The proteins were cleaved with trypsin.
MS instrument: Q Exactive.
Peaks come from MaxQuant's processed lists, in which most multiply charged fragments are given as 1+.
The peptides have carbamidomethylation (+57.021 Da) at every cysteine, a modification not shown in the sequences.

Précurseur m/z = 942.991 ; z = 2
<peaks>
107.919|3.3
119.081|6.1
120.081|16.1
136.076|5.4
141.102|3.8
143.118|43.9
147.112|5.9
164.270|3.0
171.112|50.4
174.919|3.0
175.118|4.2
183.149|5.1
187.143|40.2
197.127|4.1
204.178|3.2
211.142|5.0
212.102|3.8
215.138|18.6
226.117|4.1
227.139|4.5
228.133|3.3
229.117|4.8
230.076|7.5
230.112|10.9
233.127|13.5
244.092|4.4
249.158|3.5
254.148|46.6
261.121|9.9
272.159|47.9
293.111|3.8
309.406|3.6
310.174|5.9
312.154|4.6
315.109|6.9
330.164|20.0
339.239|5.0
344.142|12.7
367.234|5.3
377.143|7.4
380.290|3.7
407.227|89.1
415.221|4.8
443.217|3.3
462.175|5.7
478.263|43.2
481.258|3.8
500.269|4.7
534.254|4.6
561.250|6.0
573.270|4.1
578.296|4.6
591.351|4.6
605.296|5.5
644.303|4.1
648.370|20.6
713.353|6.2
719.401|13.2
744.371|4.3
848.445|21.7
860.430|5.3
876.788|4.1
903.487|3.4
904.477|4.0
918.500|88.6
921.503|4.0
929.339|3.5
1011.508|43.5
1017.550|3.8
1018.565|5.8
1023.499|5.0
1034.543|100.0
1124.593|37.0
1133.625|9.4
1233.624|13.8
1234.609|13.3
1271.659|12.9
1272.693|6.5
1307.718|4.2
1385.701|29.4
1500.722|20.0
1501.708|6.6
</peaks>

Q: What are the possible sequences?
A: AVTLDGGFIYEAGLAPYK
Conf.: confident
Not ruled out: none in contention

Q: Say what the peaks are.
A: 120.08 -> imm. F, 136.08 -> imm. Y, 143.12 -> a2, 147.11 -> y1, 171.11 -> b2, 187.14 -> int TL-CO, 197.13 -> int TL-H2O, 215.14 -> int TL, 229.12 -> int LD, 230.08 -> int DGG, 233.13 -> int PY-CO, 254.15 -> b3-H2O, 261.12 -> int PY, 272.16 -> b3, 293.11 -> int YE, 310.17 -> y2, 312.15 -> int TLD-H2O, 330.16 -> int TLD, 367.23 -> b4-H2O, 377.14 -> int DGGF, 407.23 -> y3, 478.26 -> y4, 500.27 -> b5, 591.35 -> y5, 648.37 -> y6, 719.40 -> y7, 848.45 -> y8, 1011.51 -> y9, 1124.59 -> y10, 1271.66 -> y11, 1385.70 -> y13, 1500.72 -> y14

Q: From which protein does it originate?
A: Lactotransferrin (LTF, P02788), residues 75 to 92.